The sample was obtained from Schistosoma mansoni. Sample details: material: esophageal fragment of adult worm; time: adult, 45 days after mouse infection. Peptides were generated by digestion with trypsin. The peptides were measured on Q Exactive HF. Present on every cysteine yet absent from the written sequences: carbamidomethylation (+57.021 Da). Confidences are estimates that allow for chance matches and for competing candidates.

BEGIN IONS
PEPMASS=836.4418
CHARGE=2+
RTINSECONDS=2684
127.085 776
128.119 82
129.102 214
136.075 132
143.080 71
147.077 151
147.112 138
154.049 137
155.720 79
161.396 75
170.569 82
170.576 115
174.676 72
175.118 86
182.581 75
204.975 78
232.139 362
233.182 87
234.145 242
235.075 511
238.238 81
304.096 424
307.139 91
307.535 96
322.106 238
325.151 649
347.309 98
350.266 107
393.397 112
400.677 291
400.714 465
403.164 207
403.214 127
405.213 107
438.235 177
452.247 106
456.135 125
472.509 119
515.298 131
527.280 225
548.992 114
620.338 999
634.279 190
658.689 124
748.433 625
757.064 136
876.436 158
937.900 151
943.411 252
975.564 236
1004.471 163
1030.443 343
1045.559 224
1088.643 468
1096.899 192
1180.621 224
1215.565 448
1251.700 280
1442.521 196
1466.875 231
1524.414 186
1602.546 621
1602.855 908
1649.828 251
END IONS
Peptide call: SM(+15.99)SVYLQVKPAFASK
Match confidence: very strong
Runners-up: nothing close
Modified residues: oxidation on M2; Theoretical neutral mass: 1670.8702 Da; Mass error: -0.7 ppm; Matched intensity: 32%; Backbone bonds with an ion: 10 of 14; Observed mass: 1670.869 Da; Order not shown by the fragments: S1-M2, Q7-V8, P10-A11, F12-A13
Marked peaks: 129.10 y1-H2O | 136.08 immonium Y | 147.11 y1 | 234.15 y2 | 235.08 b2 | 304.10 b3-H2O | 322.11 b3 | 403.16 b4-H2O | 405.21 int YLQ | 452.25 y4 | 620.34 y6 | 748.43 y7 | 975.56 y9 | 1088.64 y10 | 1251.70 y11